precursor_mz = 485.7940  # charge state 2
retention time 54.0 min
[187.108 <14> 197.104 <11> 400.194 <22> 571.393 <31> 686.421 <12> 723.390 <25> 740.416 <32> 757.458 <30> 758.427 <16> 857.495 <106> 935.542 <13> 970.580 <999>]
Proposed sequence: GRADALRVL
P(correct): 0.90
Other contenders: none
Intensity explained: 89%; Backbone bonds with an ion: 4 of 8; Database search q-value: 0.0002; Species: Homo sapiens; Measured neutral mass: 969.573 Da
Fragment assignments: 571.39 (y5), 686.42 (y6 +D), 757.46 (y7 +A), 400.19 (b4), 740.42 (b7 +ALR), 197.10 (b2-NH3), 723.39 (b7-NH3), 970.58 (prec)

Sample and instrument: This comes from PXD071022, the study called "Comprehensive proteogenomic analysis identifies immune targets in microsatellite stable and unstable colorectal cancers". Material from Homo sapiens was analysed. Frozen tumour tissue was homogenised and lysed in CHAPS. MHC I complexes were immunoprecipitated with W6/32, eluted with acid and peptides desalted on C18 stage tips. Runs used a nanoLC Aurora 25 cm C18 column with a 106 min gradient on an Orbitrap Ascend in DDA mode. Conditions of this sample: material: primary tumor tissue (large intestine); clinical group: colorectal adenocarcinoma; extract: HLA class I peptides (W6/32 immunoprecipitation). The peptides were measured without protease digestion. MS/MS acquired on Orbitrap Ascend.